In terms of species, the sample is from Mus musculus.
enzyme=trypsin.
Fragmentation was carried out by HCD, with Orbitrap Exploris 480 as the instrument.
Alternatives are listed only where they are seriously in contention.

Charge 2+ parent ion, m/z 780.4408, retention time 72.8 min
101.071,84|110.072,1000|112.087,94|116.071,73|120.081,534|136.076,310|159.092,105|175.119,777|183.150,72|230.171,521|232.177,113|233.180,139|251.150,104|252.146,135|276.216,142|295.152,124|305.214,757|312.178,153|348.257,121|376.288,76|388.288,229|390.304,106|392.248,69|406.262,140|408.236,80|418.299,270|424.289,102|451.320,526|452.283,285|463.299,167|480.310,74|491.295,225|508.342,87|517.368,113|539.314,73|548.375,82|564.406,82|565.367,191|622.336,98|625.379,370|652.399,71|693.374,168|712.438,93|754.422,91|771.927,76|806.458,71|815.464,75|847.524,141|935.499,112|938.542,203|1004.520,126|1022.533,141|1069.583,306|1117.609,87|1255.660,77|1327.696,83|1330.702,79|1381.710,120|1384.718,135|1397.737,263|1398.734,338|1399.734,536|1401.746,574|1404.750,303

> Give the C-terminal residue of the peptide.
It is arginine (R).

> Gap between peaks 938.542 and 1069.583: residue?
Taking the difference yields 131.041, in agreement with methionine (M), residue mass 131.040.

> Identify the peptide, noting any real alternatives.
1. [TMTpro]-WMALESILHR (prob. 0.99)

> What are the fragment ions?
110.072 imm H; 175.119 y1; 305.214 whole tag; 625.379 y5; 1069.583 y9; 491.295 b1; 938.542 y8; 693.374 b3; 463.299 a1; 312.178 y2; 1022.533 b6; 1004.520 b6-H2O; 295.152 y2-NH3; 935.499 b5; 159.092 imm W; 622.336 b2; 112.087 imm R-NH3; 754.422 y6; 1117.609 b7-H2O; 408.236 y3-NH3; 771.927 prec-NH3++; 806.458 b4